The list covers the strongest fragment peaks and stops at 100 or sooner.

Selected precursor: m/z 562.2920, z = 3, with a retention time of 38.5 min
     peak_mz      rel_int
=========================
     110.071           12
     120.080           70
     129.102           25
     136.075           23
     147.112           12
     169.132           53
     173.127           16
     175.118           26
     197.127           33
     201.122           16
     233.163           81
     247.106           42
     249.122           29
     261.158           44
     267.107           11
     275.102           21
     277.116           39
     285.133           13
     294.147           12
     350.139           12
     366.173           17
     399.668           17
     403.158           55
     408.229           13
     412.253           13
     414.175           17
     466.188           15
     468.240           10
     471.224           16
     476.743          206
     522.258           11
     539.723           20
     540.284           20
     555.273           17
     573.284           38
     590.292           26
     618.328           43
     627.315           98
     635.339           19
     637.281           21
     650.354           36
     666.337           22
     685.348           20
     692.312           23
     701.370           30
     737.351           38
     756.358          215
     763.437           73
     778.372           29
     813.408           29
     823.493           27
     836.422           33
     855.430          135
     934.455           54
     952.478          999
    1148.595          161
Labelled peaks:
y1 175.118
y4 540.284
y5 627.315
y6 756.358
y7 855.430
y8 952.478
y8++ 476.743
y10 1148.595
b2 261.158
b3 408.229
a2 233.163
internal PV-CO 169.132
internal PV 197.127
internal FE-CO 249.122
internal FE 277.116
internal HLD 366.173
imm(H) 110.071
imm(F) 120.080
Peptide matches:
- FLFEPVPVESHLDR: 0.99
Modified residues: none; Elemental formula: C79H117N19O22; Monoisotopic mass: 1683.8621 Da; Precursor neutral mass: 1683.854 Da

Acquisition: Sampled organism(s): Polytomella sp. SAG 198.80. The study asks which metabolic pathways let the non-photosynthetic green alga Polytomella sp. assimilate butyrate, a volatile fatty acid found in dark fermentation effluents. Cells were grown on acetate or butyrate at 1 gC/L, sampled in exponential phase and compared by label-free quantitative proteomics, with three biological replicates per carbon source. Sample details: strain: SAG 198.80; material: cells; medium: HAP medium with acetate (1 gC/L); time: exponential growth phase. Peptides were generated by digestion with trypsin. MS/MS acquired on Q Exactive HF.